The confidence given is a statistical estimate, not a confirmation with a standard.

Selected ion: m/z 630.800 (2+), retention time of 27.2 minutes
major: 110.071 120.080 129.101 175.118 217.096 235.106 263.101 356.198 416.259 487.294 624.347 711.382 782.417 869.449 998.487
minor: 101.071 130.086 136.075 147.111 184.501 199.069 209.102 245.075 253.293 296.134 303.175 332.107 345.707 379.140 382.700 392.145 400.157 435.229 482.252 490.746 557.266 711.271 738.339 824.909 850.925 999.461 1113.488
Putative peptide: FDESASHALQR
Confidence: near certain, 99%
Chemical formula: C53H81N17O19
Calculated monoisotopic mass: 1259.5895 Da
Intensity explained: 74%
Cleavages seen: 10 of 10
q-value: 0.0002
Residues whose order the peaks leave open: none
Identified fragments: 175.118 is y1, 303.175 is y2, 416.259 is y3, 487.294 is y4, 624.347 is y5, 711.382 is y6, 356.198 is y6++, 782.417 is y7, 869.449 is y8, 435.229 is y8++, 998.487 is y9, 557.266 is y10++, 263.101 is b2, 392.145 is b3, 490.746 is y9-H2O++, 235.106 is a2, 209.102 is int. HA, 245.075 is int. DE, 296.134 is int. ASH, 332.107 is int. DES, 101.071 is immonium Q, 110.071 is immonium H, 120.080 is immonium F

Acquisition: Taxonomy: Nitrospira moscoviensis. Sample details: run type: fraction series; strain: M-1; genome: NZ_CP011801.1; material: cells; medium: NOB mineral salts medium with nitrite; setting: membrane bioreactor, steady state; extract: soluble protein fraction, high pH reversed-phase fractionated; fraction: high pH fraction 2. enzyme=trypsin. Spectrometer: Q Exactive.